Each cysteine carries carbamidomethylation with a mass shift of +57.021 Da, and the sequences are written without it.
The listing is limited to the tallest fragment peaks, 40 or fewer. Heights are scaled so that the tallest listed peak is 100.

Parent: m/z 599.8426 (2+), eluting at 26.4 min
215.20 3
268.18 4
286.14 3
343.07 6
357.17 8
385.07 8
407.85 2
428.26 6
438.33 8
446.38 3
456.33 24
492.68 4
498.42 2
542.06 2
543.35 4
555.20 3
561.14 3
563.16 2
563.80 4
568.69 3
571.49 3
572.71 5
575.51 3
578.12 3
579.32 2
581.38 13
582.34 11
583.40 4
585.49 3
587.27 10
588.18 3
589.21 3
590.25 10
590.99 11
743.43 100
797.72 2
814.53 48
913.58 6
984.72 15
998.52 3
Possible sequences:
1. ITAVAPAEVTAR | 0.99
Bonds covered: 7 of 11; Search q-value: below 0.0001; Neutral mass: 1197.671 Da; Order not fixed by the main ion series: P6-A7, V9-R12
Marked peaks: y7 743.43 | y8 814.53 | b5 456.33 | y10 984.72 | parent-H2O²⁺ 590.99 | a4 357.17 | b5-H2O 438.33 | y9 913.58 | y11²⁺ 543.35 | b3-H2O 268.18 | y5 575.51 | b2 215.20 | y4 446.38 | b3 286.14 | y8²⁺ 407.85

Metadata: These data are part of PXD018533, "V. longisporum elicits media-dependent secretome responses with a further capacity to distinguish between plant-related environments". Species of origin: Verticillium longisporum. The study compares the secreted proteins (exoproteome) of the vascular plant pathogen Verticillium longisporum grown in different media, including non-plant media, pectin-rich simulated xylem medium and xylem sap extracted from Brassica napus. Pre-grown mycelium was shifted into each medium for four days, and supernatant proteins were analysed by gel-based label-free LC-MS/MS. Sample details: strain: Vl43; material: culture supernatant (exoproteome); medium: simulated xylem medium; time: 4 days in test medium after 4 days pre-culture. Digestion: trypsin. Precursors were fragmented using CID; instrument: LTQ Orbitrap Velos. The fragment scans are low resolution (about ±0.5 m/z).